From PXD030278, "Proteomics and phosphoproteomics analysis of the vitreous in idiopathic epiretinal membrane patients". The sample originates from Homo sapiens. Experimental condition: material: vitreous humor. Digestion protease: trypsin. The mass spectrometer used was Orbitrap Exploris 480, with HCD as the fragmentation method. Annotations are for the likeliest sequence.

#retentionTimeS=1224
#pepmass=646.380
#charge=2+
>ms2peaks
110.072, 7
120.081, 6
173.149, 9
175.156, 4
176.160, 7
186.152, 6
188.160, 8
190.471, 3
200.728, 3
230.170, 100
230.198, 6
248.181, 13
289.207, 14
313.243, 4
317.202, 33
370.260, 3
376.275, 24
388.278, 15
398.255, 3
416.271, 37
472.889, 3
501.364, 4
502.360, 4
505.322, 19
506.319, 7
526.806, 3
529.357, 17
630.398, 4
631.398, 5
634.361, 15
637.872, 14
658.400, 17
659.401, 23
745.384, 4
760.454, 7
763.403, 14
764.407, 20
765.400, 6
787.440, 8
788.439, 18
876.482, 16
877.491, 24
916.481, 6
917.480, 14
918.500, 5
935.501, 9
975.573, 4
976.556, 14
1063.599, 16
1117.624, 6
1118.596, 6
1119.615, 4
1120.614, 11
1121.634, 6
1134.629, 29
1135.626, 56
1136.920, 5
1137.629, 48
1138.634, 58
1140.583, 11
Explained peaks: 376.275 y1; 505.322 y2; 634.361 y3; 763.403 y4; 876.482 y5; 317.202 b1; 416.271 b2; 529.357 b3; 658.400 b4; 787.440 b5; 916.481 b6; 745.384 y4-H2O; 398.255 b2-H2O; 289.207 a1; 388.278 a2; 501.364 a3; 637.872 precursor-NH3(2+); 230.170 whole tag
Putative IDs:
  (tmt)-SVLEEEK(tmt) (99%)
PTMs: a TMT 6/10/11-plex tag on the N-terminus and a TMT 6/10/11-plex tag on K7; Elemental formula: C51[13C]8H100N10[15N]2O19; Bonds covered: 6 of 6; Protein: Myocilin (MYOC, Q99972); Observed mass: 1290.745 Da; Order taken from the database: none